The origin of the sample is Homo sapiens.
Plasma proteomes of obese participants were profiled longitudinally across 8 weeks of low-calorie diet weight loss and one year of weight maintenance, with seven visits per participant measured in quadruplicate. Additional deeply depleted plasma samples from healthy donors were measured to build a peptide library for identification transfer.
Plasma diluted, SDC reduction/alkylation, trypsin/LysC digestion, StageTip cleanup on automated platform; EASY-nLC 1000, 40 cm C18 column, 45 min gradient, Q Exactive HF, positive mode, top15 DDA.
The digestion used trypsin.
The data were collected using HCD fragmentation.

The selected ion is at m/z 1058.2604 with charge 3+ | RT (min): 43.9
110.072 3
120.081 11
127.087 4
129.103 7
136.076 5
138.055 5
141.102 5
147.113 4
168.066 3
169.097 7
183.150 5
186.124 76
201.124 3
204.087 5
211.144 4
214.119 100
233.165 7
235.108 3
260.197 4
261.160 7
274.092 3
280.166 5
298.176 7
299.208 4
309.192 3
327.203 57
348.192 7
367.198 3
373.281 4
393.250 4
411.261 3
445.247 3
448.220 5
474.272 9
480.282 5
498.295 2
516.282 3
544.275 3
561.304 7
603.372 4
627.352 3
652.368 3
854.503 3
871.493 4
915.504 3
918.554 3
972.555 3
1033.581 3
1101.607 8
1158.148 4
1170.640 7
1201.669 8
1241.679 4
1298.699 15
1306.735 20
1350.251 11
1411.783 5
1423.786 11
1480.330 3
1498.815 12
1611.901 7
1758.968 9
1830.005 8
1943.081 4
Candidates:
* NVIFSPLSISTALAFLSLGAHN[Deamidated]TTLTEILK: 99%
Formula: C146H238N34O44 | Calculated monoisotopic mass: 3171.7431 Da | Explained intensity: 87% | Backbone bonds with an ion: 22 of 29 | Protein match: Alpha-1-antichymotrypsin (SERPINA3, P01011) | Protein's organism: Homo sapiens | Order not shown by the fragments: N1-V2, P6-L7, S10-A12, T23-L25, T26-E27
Assigned peaks: 214.119 (b2), 186.124 (a2), 327.203 (b3), 1306.735 (y25^2+), 1298.699 (y12), 1498.815 (y14), 120.081 (imm(F)), 1423.786 (y27^2+), 1350.251 (y26^2+), 1758.968 (y16), 474.272 (b4), 1201.669 (y23^2+), 1101.607 (y21^2+), 1830.005 (y17), 348.192 (int IFS), 261.160 (int IF), 129.103 (y1-18), 561.304 (b5), 233.165 (int IF-28), 298.176 (int SPL), 1170.640 (y10), 1611.901 (y15), 1411.783 (y13), 280.166 (int SPL-18), 183.150 (int PL-28), 1158.148 (y22^2+), 147.113 (y1), 299.208 (a3), 603.372 (y5), 1241.679 (y11), 1943.081 (y18), 260.197 (y2), 373.281 (y3), 211.144 (int PL), 235.108 (int FS), 1033.581 (y9), 1480.330 (y28^2+), 918.554 (y8), 201.124 (int LS), 411.261 (int PLSI), 110.072 (imm(H)), 309.192 (b3-18), 915.504 (y17^2+), 445.247 (int IFSP), 544.275 (b5-17), 498.295 (int PLSIS)